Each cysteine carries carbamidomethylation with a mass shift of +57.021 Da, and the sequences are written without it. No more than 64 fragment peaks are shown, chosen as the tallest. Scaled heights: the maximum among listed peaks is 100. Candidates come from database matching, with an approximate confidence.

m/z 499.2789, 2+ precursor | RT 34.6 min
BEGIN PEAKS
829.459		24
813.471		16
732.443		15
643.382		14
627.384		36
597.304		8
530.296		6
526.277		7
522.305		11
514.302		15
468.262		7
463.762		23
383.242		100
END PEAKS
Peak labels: 530.296 is y4; 643.382 is y5; 829.459 is y6; 463.762 is y7²⁺; 468.262 is b4; 597.304 is b5; 383.242 is y3-H2O
Best hit: APWLEP(+15.99)LR
Assignment confidence: about even, 40%
Also possible: APW(+15.99)LEPLR (less likely, 25%)

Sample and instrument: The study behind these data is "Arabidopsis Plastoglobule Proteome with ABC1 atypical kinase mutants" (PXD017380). Source species: Arabidopsis thaliana. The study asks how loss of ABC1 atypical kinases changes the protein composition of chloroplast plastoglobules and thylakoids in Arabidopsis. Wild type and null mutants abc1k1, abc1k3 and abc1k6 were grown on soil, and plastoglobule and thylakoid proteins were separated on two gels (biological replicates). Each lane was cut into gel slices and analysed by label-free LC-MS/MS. Recorded for this sample: strain: Col-0; time: 2.5 weeks growth; medium: soil, 16 hour photoperiod. The proteins had been digested by trypsin. MS instrument: Q Exactive.